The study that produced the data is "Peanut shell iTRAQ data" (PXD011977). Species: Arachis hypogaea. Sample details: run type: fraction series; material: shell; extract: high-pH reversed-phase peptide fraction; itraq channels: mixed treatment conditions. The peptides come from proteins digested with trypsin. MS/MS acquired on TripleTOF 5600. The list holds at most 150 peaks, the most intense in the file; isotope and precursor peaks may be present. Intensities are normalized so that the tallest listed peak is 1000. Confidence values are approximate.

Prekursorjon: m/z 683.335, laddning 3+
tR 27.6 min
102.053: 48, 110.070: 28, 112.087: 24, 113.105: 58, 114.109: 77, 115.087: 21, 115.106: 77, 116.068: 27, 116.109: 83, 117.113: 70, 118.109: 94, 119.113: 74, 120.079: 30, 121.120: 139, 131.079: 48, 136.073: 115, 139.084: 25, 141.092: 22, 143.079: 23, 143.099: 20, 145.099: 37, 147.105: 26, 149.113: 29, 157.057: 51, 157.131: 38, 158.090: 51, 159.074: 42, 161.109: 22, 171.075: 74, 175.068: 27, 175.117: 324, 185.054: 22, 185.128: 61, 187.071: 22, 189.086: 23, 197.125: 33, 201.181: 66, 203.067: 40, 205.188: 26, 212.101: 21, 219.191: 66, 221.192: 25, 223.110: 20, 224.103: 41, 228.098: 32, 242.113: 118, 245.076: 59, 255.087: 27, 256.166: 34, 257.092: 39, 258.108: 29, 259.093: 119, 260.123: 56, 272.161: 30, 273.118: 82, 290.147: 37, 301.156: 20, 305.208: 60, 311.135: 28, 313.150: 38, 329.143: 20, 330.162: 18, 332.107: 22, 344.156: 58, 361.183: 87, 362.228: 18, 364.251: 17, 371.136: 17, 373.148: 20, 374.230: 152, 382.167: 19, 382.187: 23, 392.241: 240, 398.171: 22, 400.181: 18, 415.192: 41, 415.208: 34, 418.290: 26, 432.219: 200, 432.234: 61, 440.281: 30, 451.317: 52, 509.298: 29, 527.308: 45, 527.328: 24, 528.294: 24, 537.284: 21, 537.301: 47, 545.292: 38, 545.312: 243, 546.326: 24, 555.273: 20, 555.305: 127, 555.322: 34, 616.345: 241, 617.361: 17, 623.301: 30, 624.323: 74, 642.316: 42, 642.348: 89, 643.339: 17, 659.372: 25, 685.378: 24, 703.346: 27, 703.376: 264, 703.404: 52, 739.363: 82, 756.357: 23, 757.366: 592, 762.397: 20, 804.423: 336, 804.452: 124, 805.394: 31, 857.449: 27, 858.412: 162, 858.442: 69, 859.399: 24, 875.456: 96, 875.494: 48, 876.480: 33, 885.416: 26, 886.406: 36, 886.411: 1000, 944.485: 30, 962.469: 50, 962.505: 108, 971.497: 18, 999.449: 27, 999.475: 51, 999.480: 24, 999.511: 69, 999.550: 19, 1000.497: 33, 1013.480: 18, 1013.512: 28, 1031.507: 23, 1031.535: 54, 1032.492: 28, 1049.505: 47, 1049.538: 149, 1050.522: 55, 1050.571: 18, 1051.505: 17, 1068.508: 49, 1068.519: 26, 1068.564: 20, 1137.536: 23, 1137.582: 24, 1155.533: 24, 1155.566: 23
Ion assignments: 175.117 = y1 | 290.147 = y2 | 361.183 = y3 | 432.219 = y4 | 545.312 = y5 | 616.345 = y6 | 703.376 = y7 | 804.423 = y8 | 875.456 = y9 | 962.505 = y10 | 1049.538 = y11 | 392.241 = b1 | 555.305 = b2 | 642.348 = b3 | 757.366 = b4 | 886.411 = b5 | 999.480 = b6 | 158.090 = y1-NH3 | 273.118 = y2-NH3 | 344.156 = y3-NH3 | 415.192 = y4-NH3 | 857.449 = y9-H2O | 858.442 = y9-NH3 | 944.485 = y10-H2O | 1031.507 = y11-H2O | 1032.492 = y11-NH3 | 537.301 = b2-H2O | 624.323 = b3-H2O | 739.363 = b4-H2O | 1068.519 = b7-H2O | 1155.533 = b8-H2O | 364.251 = a1 | 527.308 = a2 | 858.412 = a5 | 971.497 = a6 | 171.075 = int TS-H2O | 185.054 = int SD-H2O | 185.128 = int AI | 187.071 = int AD | 189.086 = int TS | 203.067 = int SD | 242.113 = int SAT-H2O | 245.076 = int DE | 256.166 = int AIA | 258.108 = int AAD | 260.123 = int SAT | 272.161 = int SAI | 332.107 = int SDE | 112.087 = Imm-R-NH3 | 136.073 = Imm-Y | 113.105 = reporter ion | 114.109 = reporter ion | 115.106 = reporter ion | 116.109 = reporter ion | 117.113 = reporter ion | 118.109 = reporter ion | 119.113 = reporter ion | 121.120 = reporter ion
Shortlist:
1. (itraq8)-SYSDEISSATSAIAADR	0.99
Modified residues: an iTRAQ 8-plex tag on the N-terminus
Theoretical neutral mass: 2047.0012 Da
Share of listed intensity explained: 67%
Precursor neutral mass: 2046.983 Da
Order not fixed by the main ion series: none